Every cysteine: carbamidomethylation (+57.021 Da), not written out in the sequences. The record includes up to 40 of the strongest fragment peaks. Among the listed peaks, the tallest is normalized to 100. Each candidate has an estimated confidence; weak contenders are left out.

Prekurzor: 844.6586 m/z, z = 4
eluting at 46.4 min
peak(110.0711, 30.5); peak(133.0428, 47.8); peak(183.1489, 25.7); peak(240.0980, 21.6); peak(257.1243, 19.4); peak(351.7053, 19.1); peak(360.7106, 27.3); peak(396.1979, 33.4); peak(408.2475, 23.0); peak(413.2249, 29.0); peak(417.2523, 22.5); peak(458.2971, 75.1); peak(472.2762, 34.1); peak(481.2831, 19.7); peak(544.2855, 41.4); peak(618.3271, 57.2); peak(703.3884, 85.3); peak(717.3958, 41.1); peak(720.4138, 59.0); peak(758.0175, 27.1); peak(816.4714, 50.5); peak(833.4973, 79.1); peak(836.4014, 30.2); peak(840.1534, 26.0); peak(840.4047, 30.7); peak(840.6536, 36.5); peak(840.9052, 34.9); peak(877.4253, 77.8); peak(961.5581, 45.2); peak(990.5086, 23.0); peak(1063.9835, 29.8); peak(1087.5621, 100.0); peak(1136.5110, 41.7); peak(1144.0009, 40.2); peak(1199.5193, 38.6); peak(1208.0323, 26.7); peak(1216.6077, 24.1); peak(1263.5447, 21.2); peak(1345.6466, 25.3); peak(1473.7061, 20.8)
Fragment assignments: 458.2971 = y4, 618.3271 = y5 +C, 717.3958 = y6 +V, 877.4253 = y7 +C, 990.5086 = y8 +L, 1087.5621 = y9 +P, 544.2855 = y9²⁺, 1216.6077 = y10 +E, 1345.6466 = y11 +E, 1473.7061 = y12 +Q, 1063.9835 = y17²⁺, 1144.0009 = y18²⁺ +C, 1208.0323 = y19²⁺ +Q, 257.1243 = b2 +QQ, 413.2249 = b3 +R, 720.4138 = b6 +PPL, 360.7106 = b6²⁺, 833.4973 = b7 +L, 417.2523 = b7²⁺, 961.5581 = b8 +Q, 481.2831 = b8²⁺, 1199.5193 = y19-NH3²⁺, 1263.5447 = y20-NH3²⁺, 240.0980 = b2-NH3, 396.1979 = b3-NH3, 703.3884 = b6-NH3, 351.7053 = b6-H2O²⁺, 816.4714 = b7-NH3, 408.2475 = b7-H2O²⁺, 472.2762 = b8-H2O²⁺, 1136.5110 = b18-NH3²⁺, 840.1534 = prec-H2O⁴⁺, 840.4047 = prec-NH3⁴⁺, 110.0711 = imm. H, 133.0428 = imm. C(cam), 840.6536 = prec-NH3⁴⁺ isotope, 840.9052 = prec-NH3⁴⁺ 2nd isotope
Possible identities:
* QQRPPLLQQCCNELHQEEPLCVCPTLK (prob. 99%)
Modified residues: only the fixed ones; Formula: C141H231N43O45S4; Calculated mass: 3374.5992 Da; Bonds covered: 16 of 26; Termini: one end was not made by the enzyme; Order not fixed by the main ion series: P4-L6, C11-H15, P24-K27

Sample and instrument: Recorded for this sample: organism: Brassica napus; material: rapeseed protein isolate; extract: alkaline extraction, acid precipitation, soluble at pH 7.2, ultrafiltration 3 kDa. Proteins were proteolysed with trypsin. Note that the data were acquired on Orbitrap Exploris 480 with HCD fragmentation.